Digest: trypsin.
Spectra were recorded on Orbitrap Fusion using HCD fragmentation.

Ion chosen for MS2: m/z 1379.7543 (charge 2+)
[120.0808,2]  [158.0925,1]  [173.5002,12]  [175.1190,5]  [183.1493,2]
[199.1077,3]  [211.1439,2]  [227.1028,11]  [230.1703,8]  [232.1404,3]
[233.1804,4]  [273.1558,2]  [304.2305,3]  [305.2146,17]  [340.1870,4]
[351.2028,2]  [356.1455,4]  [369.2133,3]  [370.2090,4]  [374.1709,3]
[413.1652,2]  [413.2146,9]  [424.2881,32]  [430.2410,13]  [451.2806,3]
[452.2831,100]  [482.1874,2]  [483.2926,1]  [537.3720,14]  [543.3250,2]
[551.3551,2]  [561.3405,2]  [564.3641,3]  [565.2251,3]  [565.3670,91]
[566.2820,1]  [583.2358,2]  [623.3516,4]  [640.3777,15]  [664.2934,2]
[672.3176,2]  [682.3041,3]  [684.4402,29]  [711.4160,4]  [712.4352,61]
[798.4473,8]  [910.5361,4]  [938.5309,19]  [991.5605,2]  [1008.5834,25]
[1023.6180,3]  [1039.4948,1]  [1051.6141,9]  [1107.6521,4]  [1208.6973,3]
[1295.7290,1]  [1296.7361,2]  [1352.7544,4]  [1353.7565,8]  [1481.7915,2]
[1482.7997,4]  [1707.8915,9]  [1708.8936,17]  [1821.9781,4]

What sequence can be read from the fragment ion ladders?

Neutral mass 2757.494 Da (precursor m/z 1379.7543, 2+).

In the y series, reading runs from the C-terminus and begins at water plus a proton (19.018):
y1 175.1190: +156.1012 = R
y2 232.1404: +57.0214 = G
y4 430.2410: +198.1006 = a gap that may be P + T (this step gives no order)
y5 543.3250: +113.0840 = L/I
y6 640.3777: +97.0527 = P
y7 711.4160: +71.0383 = A
y8 798.4473: +87.0313 = S
y10 1008.5834: +210.1361 = a gap that may be L/I + P (this step gives no order)
y11 1107.6521: +99.0687 = V
y12 1208.6973: +101.0452 = T
y13 1295.7290: +87.0317 = S
y14 1352.7544: +57.0254 = G
y15 1481.7915: +129.0371 = E
y17 1707.8915: +226.1000 = a gap that may be E + P (this step gives no order)
Remainder from the last y ion to MH+: 1050.61 = unidentified residues

We read the b series from the N-terminus, starting from a proton (1.007):
b1 452.2831: +451.2758 = F with the terminal +304.21
b2 565.3670: +113.0839 = L/I
b3 712.4352: +147.0682 = F
b5 938.5309: +226.0957 = a gap that may be E + P (this step gives no order)
b6 1051.6141: +113.0832 = L/I

Reading, N- to C-terminus: (+304.21)-FLF<gap 226.0957>L<gap 226.1000>EGSTV<gap 210.1361>SAPL<gap 198.1006>GR (unresolved stretches are given as masses). L is written for L/I.

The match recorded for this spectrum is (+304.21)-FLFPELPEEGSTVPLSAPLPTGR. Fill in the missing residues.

The gap of 226.0957 is PE, calculated 226.095.
The gap of 226.1000 is PE, calculated 226.095.
The gap of 210.1361 is PL, calculated 210.137.
The gap of 198.1006 is PT, calculated 198.100.
Whole peptide: calculated 2757.491 Da, measured 2757.494.

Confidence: confident, 99%
Fragment annotation: 120.08 is immonium F; 158.09 is y1-NH3+; 175.12 is y1+; 183.15 is LP-CO internal; 199.11 is PT internal; 211.14 is LP internal; 227.10 is PE internal; 232.14 is y2+; 305.21 is intact tag; 340.19 is PEL internal; 356.15 is PEE internal; 369.21 is PLSA internal; 374.17 is FPE internal; 413.17 is PEEG internal; 413.21 is y4-NH3+; 424.29 is a1+; 430.24 is y4+; 452.28 is b1+; 537.37 is a2+; 543.33 is y5+; 565.37 is b2+; 566.28 is PELPE internal; 623.35 is y6-NH3+; 640.38 is y6+; 684.44 is a3+; 711.42 is y7+; 712.44 is b3+; 798.45 is y8+; 910.54 is a5+; 938.53 is b5+; 991.56 is y10-NH3+; 1008.58 is y10+; 1023.62 is a6+; 1051.61 is b6+; 1107.65 is y11+; 1208.70 is y12+; 1295.73 is y13+; 1296.74 is y13+ isotope; 1352.75 is y14+; 1481.79 is y15+; 1707.89 is y17+; 1708.89 is y17+ isotope